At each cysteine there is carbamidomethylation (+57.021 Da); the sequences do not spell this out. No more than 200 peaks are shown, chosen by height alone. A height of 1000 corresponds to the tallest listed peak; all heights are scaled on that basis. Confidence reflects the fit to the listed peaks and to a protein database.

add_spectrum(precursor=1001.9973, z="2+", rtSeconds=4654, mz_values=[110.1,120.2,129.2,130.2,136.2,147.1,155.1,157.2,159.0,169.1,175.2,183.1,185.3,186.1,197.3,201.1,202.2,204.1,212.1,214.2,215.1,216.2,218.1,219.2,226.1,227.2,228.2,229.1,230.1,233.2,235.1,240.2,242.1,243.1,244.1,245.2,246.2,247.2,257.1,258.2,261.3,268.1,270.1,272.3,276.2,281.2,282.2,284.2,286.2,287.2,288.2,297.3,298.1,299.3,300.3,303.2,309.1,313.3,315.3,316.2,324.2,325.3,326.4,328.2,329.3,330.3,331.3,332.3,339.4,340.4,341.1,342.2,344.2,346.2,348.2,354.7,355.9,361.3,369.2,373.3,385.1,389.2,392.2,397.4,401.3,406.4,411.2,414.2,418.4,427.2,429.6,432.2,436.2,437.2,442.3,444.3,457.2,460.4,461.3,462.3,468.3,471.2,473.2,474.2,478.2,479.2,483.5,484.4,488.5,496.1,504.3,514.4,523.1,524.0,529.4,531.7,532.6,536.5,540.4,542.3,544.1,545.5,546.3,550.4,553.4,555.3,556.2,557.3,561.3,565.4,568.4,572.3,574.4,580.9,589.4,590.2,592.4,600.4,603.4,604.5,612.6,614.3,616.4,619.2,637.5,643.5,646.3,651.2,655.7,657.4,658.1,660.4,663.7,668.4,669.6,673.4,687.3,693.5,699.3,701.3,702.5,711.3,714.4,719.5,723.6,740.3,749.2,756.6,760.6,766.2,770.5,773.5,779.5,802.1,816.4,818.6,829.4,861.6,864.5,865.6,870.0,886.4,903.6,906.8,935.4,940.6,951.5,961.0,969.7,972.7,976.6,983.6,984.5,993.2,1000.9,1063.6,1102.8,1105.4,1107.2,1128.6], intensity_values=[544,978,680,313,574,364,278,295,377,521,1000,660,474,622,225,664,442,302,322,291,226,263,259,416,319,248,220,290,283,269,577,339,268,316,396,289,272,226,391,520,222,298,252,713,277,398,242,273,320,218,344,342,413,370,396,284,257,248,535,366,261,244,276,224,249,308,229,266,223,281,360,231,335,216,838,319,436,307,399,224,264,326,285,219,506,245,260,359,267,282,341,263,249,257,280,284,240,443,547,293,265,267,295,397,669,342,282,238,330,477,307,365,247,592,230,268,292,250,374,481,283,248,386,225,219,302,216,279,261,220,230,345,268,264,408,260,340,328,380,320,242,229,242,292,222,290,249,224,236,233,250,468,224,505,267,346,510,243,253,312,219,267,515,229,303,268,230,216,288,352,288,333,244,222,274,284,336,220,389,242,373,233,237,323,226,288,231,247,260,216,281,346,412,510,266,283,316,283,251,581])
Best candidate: EAFVNVNTPEELAQWQK
Probability: 99%
Close rivals: none in contention
Modifications: none
Formula: C90H135N23O29
Explained intensity: 10%
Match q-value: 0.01
Peaks accounted for: F immonium (120.2), y1 (147.1), W immonium (159.0), b2 (201.1), b3 (348.2), y3 (461.3), b5 (561.3), y4 (589.4), y5 or b6 (660.4), y6 (773.5), parent-H2O²⁺ (993.2), y9 (1128.6)

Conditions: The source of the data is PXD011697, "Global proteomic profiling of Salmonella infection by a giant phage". The sample was sourced from Salmonella phage SPN3US. Sample details: material: cells; medium: M9CA medium with glucose. The peptides come from proteins digested with trypsin. The experiment used Orbitrap Fusion Lumos as its mass spectrometer. Low-resolution MS/MS; allow 0.5 m/z on fragment masses.